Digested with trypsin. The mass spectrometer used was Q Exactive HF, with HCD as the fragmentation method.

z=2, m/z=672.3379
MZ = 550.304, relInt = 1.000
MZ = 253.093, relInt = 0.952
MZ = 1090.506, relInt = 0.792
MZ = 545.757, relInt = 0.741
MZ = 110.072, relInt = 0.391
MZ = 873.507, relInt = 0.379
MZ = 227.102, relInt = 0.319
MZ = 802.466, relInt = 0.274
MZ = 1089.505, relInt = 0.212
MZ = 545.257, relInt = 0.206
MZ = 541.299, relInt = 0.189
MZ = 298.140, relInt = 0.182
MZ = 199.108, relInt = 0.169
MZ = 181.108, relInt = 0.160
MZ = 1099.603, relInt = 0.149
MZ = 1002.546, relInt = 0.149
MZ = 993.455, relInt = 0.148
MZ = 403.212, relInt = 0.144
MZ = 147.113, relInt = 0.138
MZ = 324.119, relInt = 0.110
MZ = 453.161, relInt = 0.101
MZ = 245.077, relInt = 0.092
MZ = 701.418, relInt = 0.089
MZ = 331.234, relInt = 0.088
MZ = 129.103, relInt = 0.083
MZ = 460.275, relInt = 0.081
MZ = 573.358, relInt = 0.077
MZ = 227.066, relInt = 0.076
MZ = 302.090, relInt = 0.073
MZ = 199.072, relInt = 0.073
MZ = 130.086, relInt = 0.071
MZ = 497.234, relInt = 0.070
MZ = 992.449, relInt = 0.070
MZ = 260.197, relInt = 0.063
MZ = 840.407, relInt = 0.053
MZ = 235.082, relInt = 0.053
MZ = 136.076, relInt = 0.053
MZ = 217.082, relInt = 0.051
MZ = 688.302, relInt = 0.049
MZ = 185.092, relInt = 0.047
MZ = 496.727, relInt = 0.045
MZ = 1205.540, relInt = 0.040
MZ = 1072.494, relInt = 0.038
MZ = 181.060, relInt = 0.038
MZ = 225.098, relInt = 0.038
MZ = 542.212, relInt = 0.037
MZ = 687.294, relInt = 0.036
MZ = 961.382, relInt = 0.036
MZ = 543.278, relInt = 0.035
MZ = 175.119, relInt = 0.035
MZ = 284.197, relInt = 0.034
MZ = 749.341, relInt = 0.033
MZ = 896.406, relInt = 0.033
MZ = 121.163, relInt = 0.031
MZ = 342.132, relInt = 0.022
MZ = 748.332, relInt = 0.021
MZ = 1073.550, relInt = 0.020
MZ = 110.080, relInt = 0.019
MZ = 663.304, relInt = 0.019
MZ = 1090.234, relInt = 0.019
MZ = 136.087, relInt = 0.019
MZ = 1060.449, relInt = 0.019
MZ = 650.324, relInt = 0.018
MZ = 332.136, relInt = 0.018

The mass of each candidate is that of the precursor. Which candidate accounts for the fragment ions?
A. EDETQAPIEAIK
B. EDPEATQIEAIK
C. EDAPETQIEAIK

Answer: B (EDPEATQIEAIK).

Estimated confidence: 99%
Annotation: y(1)-H2O 129.103, y(1)-NH3 130.086, y(1) 147.113, a(2) 217.082, b(2)-H2O 227.066, b(2) 245.077, y(2) 260.197, int. PEA 298.140, b(3)-H2O 324.119, y(3) 331.234, b(3) 342.132, b(4)-H2O 453.161, y(4) 460.275, y(10)-H2O²⁺ 541.299, b(5) 542.212, y(10)²⁺ 550.304, y(5) 573.358, y(6) 701.418, y(7) 802.466, y(8) 873.507, y(9) 1002.546, y(10) 1099.603
Further peaks fit a co-eluting peptide: HDPPFTEDMPR (2+), giving y(1) 175.119, b(2) 253.093, y(3) 403.212, y(6) 748.332, y(8) 992.449, y(9) 1089.505